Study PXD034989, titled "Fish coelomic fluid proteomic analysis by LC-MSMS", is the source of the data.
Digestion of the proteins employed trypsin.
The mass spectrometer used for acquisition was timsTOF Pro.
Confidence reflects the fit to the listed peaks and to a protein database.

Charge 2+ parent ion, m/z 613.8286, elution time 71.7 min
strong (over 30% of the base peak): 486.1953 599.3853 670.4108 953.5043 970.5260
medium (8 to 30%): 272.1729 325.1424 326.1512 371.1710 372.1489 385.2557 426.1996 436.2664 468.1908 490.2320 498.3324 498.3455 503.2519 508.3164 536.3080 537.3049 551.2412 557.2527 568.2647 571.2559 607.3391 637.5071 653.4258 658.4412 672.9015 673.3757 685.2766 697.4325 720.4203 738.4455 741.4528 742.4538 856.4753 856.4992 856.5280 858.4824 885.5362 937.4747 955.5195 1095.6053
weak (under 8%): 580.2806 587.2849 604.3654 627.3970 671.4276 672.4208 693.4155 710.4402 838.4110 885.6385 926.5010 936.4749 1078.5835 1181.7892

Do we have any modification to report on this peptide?
No modification to report.

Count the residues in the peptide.
Its length is 10 residues.

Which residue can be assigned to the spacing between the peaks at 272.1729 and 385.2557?
The gap amounts to 113.0828; the matching residue is leucine or isoleucine (L/I) at residue mass 113.0841.

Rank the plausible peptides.
1) SWPDDKLIPR (98%)

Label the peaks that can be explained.
y2 (272.1729), y3 (385.2557), y4 (498.3455), y6 (741.4528), y7 (856.4992), b3 (371.1710), b4 (486.1953), b4-H2O (468.1908), b8-H2O (937.4747)

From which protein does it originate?
Interleukin-12 receptor beta-1 (IL12Rb1, A0A1U6XTW2, Oncorhynchus mykiss), residues 325 to 334 (other genes whose proteins hold it: 3).